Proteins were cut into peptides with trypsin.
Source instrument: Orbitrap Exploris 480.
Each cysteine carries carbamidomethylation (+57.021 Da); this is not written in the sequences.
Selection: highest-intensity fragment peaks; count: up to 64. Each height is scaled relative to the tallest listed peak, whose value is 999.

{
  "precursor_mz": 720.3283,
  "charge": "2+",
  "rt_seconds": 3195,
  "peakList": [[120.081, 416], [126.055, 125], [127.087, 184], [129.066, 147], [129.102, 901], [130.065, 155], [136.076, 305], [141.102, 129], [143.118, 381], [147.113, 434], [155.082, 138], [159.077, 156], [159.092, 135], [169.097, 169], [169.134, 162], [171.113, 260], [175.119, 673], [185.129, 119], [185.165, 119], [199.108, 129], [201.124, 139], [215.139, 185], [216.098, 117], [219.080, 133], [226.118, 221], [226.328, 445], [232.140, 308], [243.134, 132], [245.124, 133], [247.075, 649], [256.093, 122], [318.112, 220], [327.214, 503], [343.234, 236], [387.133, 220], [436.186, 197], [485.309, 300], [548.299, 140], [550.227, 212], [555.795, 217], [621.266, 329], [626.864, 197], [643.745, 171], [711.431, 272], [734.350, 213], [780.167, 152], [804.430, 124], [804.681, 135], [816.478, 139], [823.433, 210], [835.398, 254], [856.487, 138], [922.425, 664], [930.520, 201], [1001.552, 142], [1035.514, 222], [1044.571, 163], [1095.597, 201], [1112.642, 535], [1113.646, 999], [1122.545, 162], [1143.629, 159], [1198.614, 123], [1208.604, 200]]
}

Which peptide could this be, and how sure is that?
MDASLSTLANCEK (prob. 99%)

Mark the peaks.
ion	m/z
y(1)-H2O	129.102
y(1)	147.113
a(2)	219.080
b(2)	247.075
b(3)	318.112
b(4)-H2O	387.133
y(3)	436.186
y(4)	550.227
y(5)	621.266
y(6)	734.350
y(7)	835.398
y(8)	922.425
y(9)	1035.514
y(10)	1122.545